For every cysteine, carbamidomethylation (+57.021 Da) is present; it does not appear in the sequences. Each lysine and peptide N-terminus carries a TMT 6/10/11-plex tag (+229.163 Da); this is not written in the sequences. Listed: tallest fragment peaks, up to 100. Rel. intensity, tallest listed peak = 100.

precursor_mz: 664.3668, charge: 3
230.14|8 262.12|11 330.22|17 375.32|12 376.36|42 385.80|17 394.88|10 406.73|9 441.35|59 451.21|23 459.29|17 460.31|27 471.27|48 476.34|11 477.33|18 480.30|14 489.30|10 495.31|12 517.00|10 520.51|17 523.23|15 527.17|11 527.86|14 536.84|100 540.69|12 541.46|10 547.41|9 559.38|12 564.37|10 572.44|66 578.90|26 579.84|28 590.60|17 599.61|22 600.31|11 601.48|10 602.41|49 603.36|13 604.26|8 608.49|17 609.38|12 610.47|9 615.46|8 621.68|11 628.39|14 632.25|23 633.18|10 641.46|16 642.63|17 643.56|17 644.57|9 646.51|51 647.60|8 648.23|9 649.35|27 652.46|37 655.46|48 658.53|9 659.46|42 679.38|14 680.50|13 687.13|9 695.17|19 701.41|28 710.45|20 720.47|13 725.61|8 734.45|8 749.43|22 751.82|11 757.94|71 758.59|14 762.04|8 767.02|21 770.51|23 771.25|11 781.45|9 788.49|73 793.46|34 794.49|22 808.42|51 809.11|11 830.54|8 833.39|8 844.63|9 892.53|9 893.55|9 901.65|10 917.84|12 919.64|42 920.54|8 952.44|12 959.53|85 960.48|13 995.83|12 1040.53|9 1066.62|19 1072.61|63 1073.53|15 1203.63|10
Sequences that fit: no reliable match
Observed mass: 1990.079 Da

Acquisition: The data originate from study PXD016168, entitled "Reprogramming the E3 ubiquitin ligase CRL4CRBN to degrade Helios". Organism(s): Homo sapiens. Conditions of this sample: run type: fraction series; strain: Jurkat; material: cells; health: T-cell acute lymphoblastic leukemia cell line; time: 4 hours; tmt channels: vehicle (DMSO) x3, ALV1 1 µM, ALV2 1 µM; fraction: 10. The digest was prepared with trypsin. The fragmentation method was CID, and the measurements were made on Orbitrap Fusion Lumos. Low-resolution MS/MS; allow 0.5 m/z on fragment masses.